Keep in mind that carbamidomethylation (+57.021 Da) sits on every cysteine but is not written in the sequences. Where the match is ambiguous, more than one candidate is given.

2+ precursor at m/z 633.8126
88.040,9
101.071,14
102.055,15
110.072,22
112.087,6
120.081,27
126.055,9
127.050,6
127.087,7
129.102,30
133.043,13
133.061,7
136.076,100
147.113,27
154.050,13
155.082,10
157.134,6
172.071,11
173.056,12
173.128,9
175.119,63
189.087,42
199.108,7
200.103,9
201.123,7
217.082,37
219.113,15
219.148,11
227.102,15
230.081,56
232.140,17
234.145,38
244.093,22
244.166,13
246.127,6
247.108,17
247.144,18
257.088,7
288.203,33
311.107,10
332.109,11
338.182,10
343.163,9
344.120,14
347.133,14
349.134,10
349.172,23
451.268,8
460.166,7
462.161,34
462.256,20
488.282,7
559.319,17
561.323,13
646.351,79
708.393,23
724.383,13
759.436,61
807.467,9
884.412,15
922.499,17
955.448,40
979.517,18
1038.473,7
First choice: SEDQVFVIDSK
Reliability: confident, 99%
Calculated mass: 1265.6139 Da
Intensity explained: 28%
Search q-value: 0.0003
Organism: Canis lupus
Neutral mass: 1265.611 Da
Identified fragments:
88.040,9 "imm. D"
101.071,14 "imm. Q"
102.055,15 "imm. E"
110.072,22 "n/a"
112.087,6 "n/a"
120.081,27 "imm. F"
126.055,9 "n/a"
127.050,6 "n/a"
127.087,7 "n/a"
129.102,30 "y1-18"
133.043,13 "n/a"
133.061,7 "n/a"
136.076,100 "n/a"
147.113,27 "y1"
154.050,13 "n/a"
155.082,10 "n/a"
157.134,6 "n/a"
172.071,11 "n/a"
173.056,12 "n/a"
173.128,9 "n/a"
175.119,63 "n/a"
189.087,42 "a2"
199.108,7 "n/a"
200.103,9 "n/a"
201.123,7 "n/a"
217.082,37 "b2"
219.113,15 "n/a"
219.148,11 "n/a"
227.102,15 "n/a"
230.081,56 "n/a"
232.140,17 "n/a"
234.145,38 "y2"
244.093,22 "n/a"
244.166,13 "n/a"
246.127,6 "n/a"
247.108,17 "n/a"
247.144,18 "n/a"
257.088,7 "n/a"
288.203,33 "n/a"
311.107,10 "n/a"
332.109,11 "b3"
338.182,10 "n/a"
343.163,9 "internal-DQV"
344.120,14 "n/a"
347.133,14 "n/a"
349.134,10 "n/a"
349.172,23 "y3"
451.268,8 "n/a"
460.166,7 "b4"
462.161,34 "n/a"
462.256,20 "y4"
488.282,7 "n/a"
559.319,17 "n/a"
561.323,13 "y5"
646.351,79 "n/a"
708.393,23 "y6"
724.383,13 "n/a"
759.436,61 "n/a"
807.467,9 "y7"
884.412,15 "n/a"
922.499,17 "n/a"
955.448,40 "n/a"
979.517,18 "n/a"
1038.473,7 "n/a"
Likely interfering peptide: DGNGYISAAELR (2+), giving 173.06 [b2] | 175.12 [y1] | 288.20 [y2] | 344.12 [b4] | 488.28 [y4] | 559.32 [y5] | 646.35 [y6] | 759.44 [y7] | 922.50 [y8] | 979.52 [y9]

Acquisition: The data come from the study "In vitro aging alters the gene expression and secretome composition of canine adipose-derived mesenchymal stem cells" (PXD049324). Species of origin: Canis lupus familiaris. Sample details: strain: adipose-derived mesenchymal stem cells; material: secretome (conditioned culture medium); health: healthy donor; medium: serum-free DMEM low glucose, 48 h; extract: TCA/deoxycholate protein precipitation, trypsin digest. Proteins were cut into peptides with trypsin. The mass spectrometer used for acquisition was Q Exactive Plus.